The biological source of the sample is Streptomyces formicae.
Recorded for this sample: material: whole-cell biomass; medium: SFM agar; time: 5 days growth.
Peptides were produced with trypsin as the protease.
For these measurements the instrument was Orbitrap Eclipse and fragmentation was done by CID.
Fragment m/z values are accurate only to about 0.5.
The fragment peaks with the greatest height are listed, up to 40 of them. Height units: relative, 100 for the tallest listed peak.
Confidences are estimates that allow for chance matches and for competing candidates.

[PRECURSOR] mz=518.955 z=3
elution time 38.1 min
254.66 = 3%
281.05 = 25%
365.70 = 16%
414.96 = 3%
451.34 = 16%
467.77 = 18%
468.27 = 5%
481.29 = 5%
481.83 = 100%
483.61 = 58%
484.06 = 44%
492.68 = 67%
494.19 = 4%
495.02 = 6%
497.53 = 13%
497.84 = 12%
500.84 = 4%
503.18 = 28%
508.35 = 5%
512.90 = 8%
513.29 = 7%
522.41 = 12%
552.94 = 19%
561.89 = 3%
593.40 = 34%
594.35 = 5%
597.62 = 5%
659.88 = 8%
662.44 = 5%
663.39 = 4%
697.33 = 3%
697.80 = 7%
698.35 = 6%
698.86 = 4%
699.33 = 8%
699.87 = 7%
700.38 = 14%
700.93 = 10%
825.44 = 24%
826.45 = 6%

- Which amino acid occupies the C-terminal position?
  It is lysine (K).

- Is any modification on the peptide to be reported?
  Yes. Mods: a TMTpro tag on the N-terminus and a TMTpro tag on K9.

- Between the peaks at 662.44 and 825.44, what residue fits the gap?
  For a gap of 163.00, the match is tyrosine (Y), with residue mass 163.06.

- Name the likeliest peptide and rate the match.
  (+304.21)-ENGGYHAAK(+304.21)
ID confidence: 99%

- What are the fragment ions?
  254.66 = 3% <unassigned>
281.05 = 25% <unassigned>
365.70 = 16% <y_4^2>
414.96 = 3% <unassigned>
451.34 = 16% <y_1>
467.77 = 18% <unassigned>
468.27 = 5% <unassigned>
481.29 = 5% <unassigned>
481.83 = 100% <b_6^2>
483.61 = 58% <unassigned>
484.06 = 44% <unassigned>
492.68 = 67% <unassigned>
494.19 = 4% <unassigned>
495.02 = 6% <unassigned>
497.53 = 13% <unassigned>
497.84 = 12% <unassigned>
500.84 = 4% <unassigned>
503.18 = 28% <unassigned>
508.35 = 5% <unassigned>
512.90 = 8% <unassigned>
513.29 = 7% <unassigned>
522.41 = 12% <y_2>
552.94 = 19% <b_8^2>
561.89 = 3% <unassigned>
593.40 = 34% <y_3>
594.35 = 5% <y_3 iso1>
597.62 = 5% <unassigned>
659.88 = 8% <unassigned>
662.44 = 5% <b_4>
663.39 = 4% <unassigned>
697.33 = 3% <unassigned>
697.80 = 7% <unassigned>
698.35 = 6% <unassigned>
698.86 = 4% <unassigned>
699.33 = 8% <unassigned>
699.87 = 7% <unassigned>
700.38 = 14% <unassigned>
700.93 = 10% <unassigned>
825.44 = 24% <b_5>
826.45 = 6% <b_5 iso1>

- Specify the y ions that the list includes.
  y1, y2, y3 and y4.

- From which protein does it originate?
  Transcription elongation factor GreA (greA, A0A291QE87), residues 49 to 57.